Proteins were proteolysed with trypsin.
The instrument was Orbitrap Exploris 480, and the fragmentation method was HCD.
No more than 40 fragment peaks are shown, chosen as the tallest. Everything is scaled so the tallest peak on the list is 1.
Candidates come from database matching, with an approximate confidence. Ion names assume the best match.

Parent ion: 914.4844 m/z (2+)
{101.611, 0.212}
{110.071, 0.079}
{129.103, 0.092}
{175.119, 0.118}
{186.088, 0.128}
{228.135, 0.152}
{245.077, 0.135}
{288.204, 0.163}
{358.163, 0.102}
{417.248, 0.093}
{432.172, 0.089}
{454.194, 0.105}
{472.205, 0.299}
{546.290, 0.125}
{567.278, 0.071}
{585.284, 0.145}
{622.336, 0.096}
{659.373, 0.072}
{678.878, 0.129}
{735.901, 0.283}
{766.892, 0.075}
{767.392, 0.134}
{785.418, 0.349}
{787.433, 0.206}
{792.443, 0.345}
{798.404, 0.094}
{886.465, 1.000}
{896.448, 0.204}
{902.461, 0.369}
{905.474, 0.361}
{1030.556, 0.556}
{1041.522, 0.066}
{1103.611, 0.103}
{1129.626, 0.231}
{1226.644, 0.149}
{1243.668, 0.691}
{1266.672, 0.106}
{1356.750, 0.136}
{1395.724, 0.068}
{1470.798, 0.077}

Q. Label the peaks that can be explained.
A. 175.119 -> y1 +R | 288.204 -> y2 +I | 417.248 -> y3 +E | 546.290 -> y4 +E | 659.373 -> y5 +I | 787.433 -> y6 +Q | 902.461 -> y7 +D | 1030.556 -> y8 +K | 1129.626 -> y9 +V | 1243.668 -> y10 +N | 622.336 -> y10++ | 1356.750 -> y11 +I | 678.878 -> y11++ | 1470.798 -> y12 +N | 735.901 -> y12++ | 792.443 -> y13++ +I | 245.077 -> b2 +ED | 358.163 -> b3 +I | 472.205 -> b4 +N | 585.284 -> b5 +I | 798.404 -> b7 +NV | 1041.522 -> b9 +KD | 1226.644 -> y10-NH3 | 454.194 -> b4-H2O | 567.278 -> b5-H2O | 905.474 -> precursor-H2O++ | 228.135 -> int IN

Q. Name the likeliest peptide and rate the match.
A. EDININVKDQIEEIR (prob. 99%)

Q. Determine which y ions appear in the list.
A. y1, y2, y3, y4, y5, y6, y7, y8, y9, y10, y11, y12 and y13.

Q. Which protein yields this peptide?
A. Phosphoserine phosphatase (MMP0542, Q6LZT1, Methanococcus maripaludis), residues 55 to 69.